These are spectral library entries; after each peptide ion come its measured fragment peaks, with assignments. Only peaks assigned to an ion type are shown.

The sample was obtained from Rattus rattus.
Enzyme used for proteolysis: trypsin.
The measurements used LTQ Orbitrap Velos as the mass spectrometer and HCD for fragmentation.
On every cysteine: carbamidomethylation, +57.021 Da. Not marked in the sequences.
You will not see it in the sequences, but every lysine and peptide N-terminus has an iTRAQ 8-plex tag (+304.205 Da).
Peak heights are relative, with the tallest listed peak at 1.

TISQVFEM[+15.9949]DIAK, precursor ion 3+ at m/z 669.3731
201.124,0.112 "internal IS"
216.098,0.124 "internal SQ"
249.123,0.102 "internal FE-CO"
263.070,0.197 "internal M[+15.9949]D"
277.118,0.160 "internal FE"
305.209,0.124 "intact tag"
406.257,0.558 "b1"
451.315,0.517 "y1"
491.346,0.098 "a2"
501.331,0.173 "b2-H2O"
519.342,0.433 "b2"
522.352,0.755 "y2"
539.178,0.103 "internal FEM[+15.9949]D"
588.363,0.334 "b3-H2O"
606.373,0.294 "b3"
635.437,0.140 "y3"
706.438,0.162 "a4"
716.421,0.417 "b4-H2O"
734.432,1.000 "b4"
805.510,0.109 "a5"
833.501,0.481 "b5"
980.575,0.105 "b6"
ID confidence: almost certain, 99%